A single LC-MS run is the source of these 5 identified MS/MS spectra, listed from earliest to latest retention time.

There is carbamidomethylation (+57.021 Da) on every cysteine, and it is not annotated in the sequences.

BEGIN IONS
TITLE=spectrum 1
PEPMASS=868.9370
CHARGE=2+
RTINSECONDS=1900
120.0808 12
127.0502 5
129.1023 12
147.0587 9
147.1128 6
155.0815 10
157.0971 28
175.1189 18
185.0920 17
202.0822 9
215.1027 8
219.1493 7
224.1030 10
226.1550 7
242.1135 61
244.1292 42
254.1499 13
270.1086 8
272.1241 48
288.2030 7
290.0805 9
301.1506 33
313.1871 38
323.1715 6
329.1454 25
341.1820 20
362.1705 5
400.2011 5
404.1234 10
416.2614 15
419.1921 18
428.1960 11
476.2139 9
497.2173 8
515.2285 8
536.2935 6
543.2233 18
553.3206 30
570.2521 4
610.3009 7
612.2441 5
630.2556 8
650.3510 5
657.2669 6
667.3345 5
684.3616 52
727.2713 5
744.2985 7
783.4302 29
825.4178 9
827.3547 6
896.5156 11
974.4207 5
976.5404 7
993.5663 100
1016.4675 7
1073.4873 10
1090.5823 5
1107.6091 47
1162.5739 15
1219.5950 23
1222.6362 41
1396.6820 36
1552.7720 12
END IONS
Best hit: [Carbamyl]-SPGVMDNPLVMHQLR (prob. 99%)
Explained peaks: 175.1189: y(1), 254.1499: internal-PGV, 288.2030: y(2), 416.2614: y(3), 497.2173: b(5)-H2O, 515.2285: b(5), 536.2935: y(4)-NH3, 553.3206: y(4), 612.2441: b(6)-H2O, 630.2556: b(6), 667.3345: y(5)-NH3, 684.3616: y(5), 727.2713: b(7)-NH3, 744.2985: b(7), 783.4302: y(6), 896.5156: y(7), 976.5404: y(8)-NH3, 993.5663: y(8), 1090.5823: y(9)-NH3, 1107.6091: y(9), 1222.6362: y(10)

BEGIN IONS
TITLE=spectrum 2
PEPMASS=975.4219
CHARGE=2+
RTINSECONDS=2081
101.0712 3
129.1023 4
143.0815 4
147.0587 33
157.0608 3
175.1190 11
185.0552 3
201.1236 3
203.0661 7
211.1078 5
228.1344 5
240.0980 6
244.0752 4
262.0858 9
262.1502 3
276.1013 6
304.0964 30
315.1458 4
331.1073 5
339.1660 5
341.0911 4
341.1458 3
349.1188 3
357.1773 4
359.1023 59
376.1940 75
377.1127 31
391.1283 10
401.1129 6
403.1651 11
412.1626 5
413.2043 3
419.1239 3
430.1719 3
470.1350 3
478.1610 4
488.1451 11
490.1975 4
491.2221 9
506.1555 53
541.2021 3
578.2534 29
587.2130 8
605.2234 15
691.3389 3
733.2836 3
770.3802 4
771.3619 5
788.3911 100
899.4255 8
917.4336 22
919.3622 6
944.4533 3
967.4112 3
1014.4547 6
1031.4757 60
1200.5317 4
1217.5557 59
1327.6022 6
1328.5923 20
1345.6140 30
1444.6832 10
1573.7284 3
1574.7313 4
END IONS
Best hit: [Carbamyl]-DSMEVQWNEPISDGGSR (prob. 99%)
Explained peaks: 101.0712: immonium Q, 175.1190: y(1), 185.0552: internal-SD-H2O, 201.1236: internal-IS, 203.0661: internal-SD, 228.1344: internal-VQ, 262.1502: y(2), 315.1458: internal-QW, 339.1660: internal-EVQ-H2O, 341.1458: internal-NEP, 349.1188: a(3), 357.1773: internal-EVQ, 359.1023: b(3)-H2O, 376.1940: y(4), 377.1127: b(3), 412.1626: internal-WNE-H2O, 413.2043: internal-PISD, 430.1719: internal-WNE, 478.1610: a(4), 488.1451: b(4)-H2O, 491.2221: y(5), 506.1555: b(4), 578.2534: y(6), 587.2130: b(5)-H2O, 605.2234: b(5), 691.3389: y(7), 733.2836: b(6), 770.3802: y(8)-H2O, 771.3619: y(8)-NH3, 788.3911: y(8), 899.4255: y(9)-H2O, 917.4336: y(9), 919.3622: b(7), 1014.4547: y(10)-NH3, 1031.4757: y(10), 1200.5317: y(11)-NH3, 1217.5557: y(11), 1327.6022: y(12)-H2O, 1328.5923: y(12)-NH3, 1345.6140: y(12), 1444.6832: y(13), 1573.7284: y(14), 1574.7313: y(14) 13C

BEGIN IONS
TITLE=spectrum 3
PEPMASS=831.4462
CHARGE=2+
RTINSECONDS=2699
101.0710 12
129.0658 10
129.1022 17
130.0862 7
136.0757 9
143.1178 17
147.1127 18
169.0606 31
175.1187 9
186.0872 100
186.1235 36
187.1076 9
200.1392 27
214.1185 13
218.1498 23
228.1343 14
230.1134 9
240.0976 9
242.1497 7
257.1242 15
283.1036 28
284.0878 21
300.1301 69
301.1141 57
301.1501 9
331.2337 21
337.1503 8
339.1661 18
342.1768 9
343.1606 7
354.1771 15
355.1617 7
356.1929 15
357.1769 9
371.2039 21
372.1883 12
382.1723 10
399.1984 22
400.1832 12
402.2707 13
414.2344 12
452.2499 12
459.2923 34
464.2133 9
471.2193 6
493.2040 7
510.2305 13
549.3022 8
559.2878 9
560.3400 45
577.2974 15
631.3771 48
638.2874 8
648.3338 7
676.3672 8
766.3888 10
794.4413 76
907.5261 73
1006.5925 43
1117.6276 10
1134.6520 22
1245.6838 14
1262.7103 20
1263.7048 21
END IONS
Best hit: GQN[Deamidated]VQQVIYATGALAK (prob. 90%); GQNVQ[Deamidated]QVIYATGALAK (prob. 10%)
Explained peaks for the leading candidate: 101.0710: immonium Q, 129.0658: internal-GA, 129.1022: y(1)-H2O, 130.0862: y(1)-NH3, 136.0757: immonium Y, 147.1127: y(1), 169.0606: b(2)-NH3, 186.0872: b(2), 200.1392: y(2)-H2O, 218.1498: y(2), 228.1343: internal-VQ, 230.1134: internal-ATG, 242.1497: internal-GAL, 257.1242: internal-QQ, 283.1036: b(3)-H2O, 284.0878: b(3)-NH3, 301.1141: b(3), 301.1501: internal-ATGA, 331.2337: y(3), 343.1606: internal-QN[Deamidated]V, 356.1929: internal-VQQ, 372.1883: a(4), 382.1723: b(4)-H2O, 400.1832: b(4), 402.2707: y(4), 459.2923: y(5), 471.2193: internal-QN[Deamidated]VQ, 510.2305: b(5)-H2O, 560.3400: y(6), 631.3771: y(7), 638.2874: b(6)-H2O, 794.4413: y(8), 907.5261: y(9), 1006.5925: y(10), 1117.6276: y(11)-NH3, 1134.6520: y(11), 1245.6838: y(12)-NH3, 1262.7103: y(12), 1263.7048: y(12) 13C

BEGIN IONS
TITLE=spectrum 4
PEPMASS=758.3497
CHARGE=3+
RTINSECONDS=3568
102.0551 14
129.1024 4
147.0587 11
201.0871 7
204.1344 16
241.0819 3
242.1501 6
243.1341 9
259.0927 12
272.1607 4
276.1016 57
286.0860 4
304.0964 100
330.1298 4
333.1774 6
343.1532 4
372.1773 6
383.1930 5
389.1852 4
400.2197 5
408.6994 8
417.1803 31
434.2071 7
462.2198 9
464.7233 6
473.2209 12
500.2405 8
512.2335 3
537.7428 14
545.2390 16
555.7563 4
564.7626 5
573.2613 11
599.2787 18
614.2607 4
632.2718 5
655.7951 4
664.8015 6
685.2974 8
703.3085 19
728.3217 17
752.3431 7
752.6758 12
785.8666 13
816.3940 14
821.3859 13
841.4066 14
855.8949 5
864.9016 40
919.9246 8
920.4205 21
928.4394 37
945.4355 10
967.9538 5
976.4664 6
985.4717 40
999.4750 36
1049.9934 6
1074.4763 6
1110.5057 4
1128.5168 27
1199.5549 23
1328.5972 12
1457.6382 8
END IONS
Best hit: [Carbamyl]-MELQSALEEAEASLEHEEGK (prob. 99%)
Explained peaks: 102.0551: immonium E, 129.1024: y(1)-H2O, 147.0587: a(1), 201.0871: internal-EA, 204.1344: y(2), 241.0819: internal-EE-H2O, 242.1501: internal-LQ, 243.1341: internal-EL, 259.0927: internal-EE, 272.1607: internal-SAL, 276.1016: a(2), 286.0860: b(2)-H2O, 304.0964: b(2), 330.1298: internal-EEA, 333.1774: y(3), 372.1773: internal-LEE, 389.1852: a(3), 400.2197: internal-LQSA, 417.1803: b(3), 462.2198: y(4), 464.7233: y(8)^2+, 500.2405: y(9)^2+, 545.2390: b(4), 555.7563: y(10)-H2O^2+, 564.7626: y(10)^2+, 599.2787: y(5), 614.2607: b(5)-H2O, 632.2718: b(5), 655.7951: y(12)-H2O^2+, 664.8015: y(12)^2+, 685.2974: b(6)-H2O, 703.3085: b(6), 728.3217: y(6), 752.3431: precursor-H2O^3+, 752.6758: precursor-NH3^3+, 785.8666: y(14)^2+, 816.3940: b(7), 821.3859: y(15)^2+, 841.4066: y(7), 855.8949: y(16)-H2O^2+, 864.9016: y(16)^2+, 919.9246: y(17)-H2O^2+, 920.4205: y(17)-NH3^2+, 928.4394: y(8), 945.4355: b(8), 976.4664: y(18)-H2O^2+, 985.4717: y(18)^2+, 999.4750: y(9), 1049.9934: y(19)^2+, 1074.4763: b(9), 1110.5057: y(10)-H2O, 1128.5168: y(10), 1199.5549: y(11), 1328.5972: y(12), 1457.6382: y(13)

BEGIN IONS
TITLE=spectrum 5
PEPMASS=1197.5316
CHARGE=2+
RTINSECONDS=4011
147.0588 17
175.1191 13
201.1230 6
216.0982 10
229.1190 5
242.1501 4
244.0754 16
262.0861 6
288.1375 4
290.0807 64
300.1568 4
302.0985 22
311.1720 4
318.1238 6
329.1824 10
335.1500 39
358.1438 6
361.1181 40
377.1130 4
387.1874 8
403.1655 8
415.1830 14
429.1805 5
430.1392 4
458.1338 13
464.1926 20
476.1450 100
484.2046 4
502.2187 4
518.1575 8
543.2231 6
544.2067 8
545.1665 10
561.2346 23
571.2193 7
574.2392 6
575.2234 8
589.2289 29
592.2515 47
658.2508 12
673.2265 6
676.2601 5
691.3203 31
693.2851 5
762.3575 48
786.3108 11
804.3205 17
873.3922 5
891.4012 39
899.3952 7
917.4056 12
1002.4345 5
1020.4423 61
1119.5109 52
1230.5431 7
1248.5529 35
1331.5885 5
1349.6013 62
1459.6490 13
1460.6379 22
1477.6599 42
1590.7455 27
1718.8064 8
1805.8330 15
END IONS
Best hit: [Carbamyl]-MDADLSQLQTEVEEAVQECR (prob. 99%)
Explained peaks: 147.0588: a(1), 175.1191: y(1), 201.1230: internal-LS, 216.0982: internal-SQ, 229.1190: internal-DL, 242.1501: internal-QL, 262.0861: a(2), 290.0807: b(2), 300.1568: internal-ADL, 302.0985: internal-DAD, 311.1720: internal-LSQ-H2O, 318.1238: y(2)-NH3, 329.1824: internal-LSQ, 335.1500: y(2), 361.1181: b(3), 387.1874: internal-ADLS, 415.1830: internal-DADL, 458.1338: b(4)-H2O, 464.1926: y(3), 476.1450: b(4), 561.2346: a(5), 571.2193: b(5)-H2O, 574.2392: y(4)-H2O, 575.2234: y(4)-NH3, 589.2289: b(5), 592.2515: y(4), 658.2508: b(6)-H2O, 676.2601: b(6), 691.3203: y(5), 762.3575: y(6), 786.3108: b(7)-H2O, 804.3205: b(7), 873.3922: y(7)-H2O, 891.4012: y(7), 899.3952: b(8)-H2O, 917.4056: b(8), 1002.4345: y(8)-H2O, 1020.4423: y(8), 1119.5109: y(9), 1230.5431: y(10)-H2O, 1248.5529: y(10), 1331.5885: y(11)-H2O, 1349.6013: y(11), 1459.6490: y(12)-H2O, 1460.6379: y(12)-NH3, 1477.6599: y(12), 1590.7455: y(13), 1718.8064: y(14), 1805.8330: y(15)

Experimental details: This one is from Homo sapiens. Digestion enzyme: trypsin. Fragmentation mode: HCD.